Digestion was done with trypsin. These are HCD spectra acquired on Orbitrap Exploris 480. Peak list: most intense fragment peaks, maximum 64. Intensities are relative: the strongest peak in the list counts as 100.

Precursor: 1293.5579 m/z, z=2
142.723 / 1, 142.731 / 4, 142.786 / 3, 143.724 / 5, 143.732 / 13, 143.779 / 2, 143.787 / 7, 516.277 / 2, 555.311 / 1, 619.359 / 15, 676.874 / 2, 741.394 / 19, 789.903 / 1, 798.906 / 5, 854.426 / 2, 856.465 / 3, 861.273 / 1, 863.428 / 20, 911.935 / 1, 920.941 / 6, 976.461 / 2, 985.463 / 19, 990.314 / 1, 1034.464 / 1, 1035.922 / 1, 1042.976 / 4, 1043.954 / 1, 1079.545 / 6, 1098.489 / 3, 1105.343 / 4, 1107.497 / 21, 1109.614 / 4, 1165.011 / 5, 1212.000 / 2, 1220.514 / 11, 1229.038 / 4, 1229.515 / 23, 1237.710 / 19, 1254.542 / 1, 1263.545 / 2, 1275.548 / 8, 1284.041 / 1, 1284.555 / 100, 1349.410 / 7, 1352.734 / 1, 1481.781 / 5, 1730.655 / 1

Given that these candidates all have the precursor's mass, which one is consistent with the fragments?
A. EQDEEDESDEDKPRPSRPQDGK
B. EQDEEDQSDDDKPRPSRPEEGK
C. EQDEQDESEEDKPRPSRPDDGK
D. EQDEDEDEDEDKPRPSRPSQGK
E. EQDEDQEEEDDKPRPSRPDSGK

D
Ion matches (b and y): 6 for A, 6 for B, 5 for C, 24 for D and 6 for E.

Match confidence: 0.99
Peak identities: 516.28: y5, 619.36: y11^2+, 676.87: y12^2+, 741.39: y13^2+, 789.90: y14-H2O^2+, 798.91: y14^2+, 854.43: y15-H2O^2+, 856.47: y8, 861.27: b7, 863.43: y15^2+, 911.94: y16-H2O^2+, 920.94: y16^2+, 976.46: y17-H2O^2+, 985.46: y17^2+, 990.31: b8, 1034.46: y18-NH3^2+, 1035.92: b17^2+, 1042.98: y18^2+, 1098.49: y19-H2O^2+, 1105.34: b9, 1107.50: y19^2+, 1109.61: y10, 1165.01: y20^2+, 1212.00: b21-NH3^2+, 1220.51: b21^2+, 1229.04: y21^2+, 1237.71: y11, 1284.56: parent-H2O^2+, 1349.41: b11, 1352.73: y12, 1481.78: y13, 1730.66: b14